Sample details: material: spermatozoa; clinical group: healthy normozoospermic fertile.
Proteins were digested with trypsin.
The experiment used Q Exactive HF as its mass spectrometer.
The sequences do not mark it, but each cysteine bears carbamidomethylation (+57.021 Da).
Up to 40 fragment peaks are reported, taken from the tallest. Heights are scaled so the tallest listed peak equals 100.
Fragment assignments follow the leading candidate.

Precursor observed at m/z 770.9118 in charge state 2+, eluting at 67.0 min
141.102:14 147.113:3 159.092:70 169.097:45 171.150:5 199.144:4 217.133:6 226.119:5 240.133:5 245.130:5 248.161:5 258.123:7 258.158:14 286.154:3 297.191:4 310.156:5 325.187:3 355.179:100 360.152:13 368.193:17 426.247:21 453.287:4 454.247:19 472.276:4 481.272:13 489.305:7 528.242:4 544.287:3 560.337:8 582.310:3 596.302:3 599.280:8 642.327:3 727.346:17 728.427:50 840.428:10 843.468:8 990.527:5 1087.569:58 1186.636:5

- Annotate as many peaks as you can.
    141.102 a2
  147.113 y1
  159.092 Imm-W
  169.097 b2
  217.133 int(PF-CO)
  240.133 int(PAA)
  245.130 int(PF)
  248.161 y2
  258.123 int(AW)
  258.158 int(WV-CO)
  286.154 int(WV)
  355.179 b3
  360.152 int(PFD)
  368.193 int(PAAQ)
  426.247 a4
  454.247 b4
  472.276 y4-NH3
  481.272 int(PAAQI)
  489.305 y4
  528.242 int(PFDPA)
  544.287 y10 2+
  560.337 y5
  599.280 int(PFDPAA)
  728.427 y7
  843.468 y8
  990.527 y9
  1087.569 y10
  1186.636 y11

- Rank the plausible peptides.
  {"PAWVPFDPAAQITK": "99%"}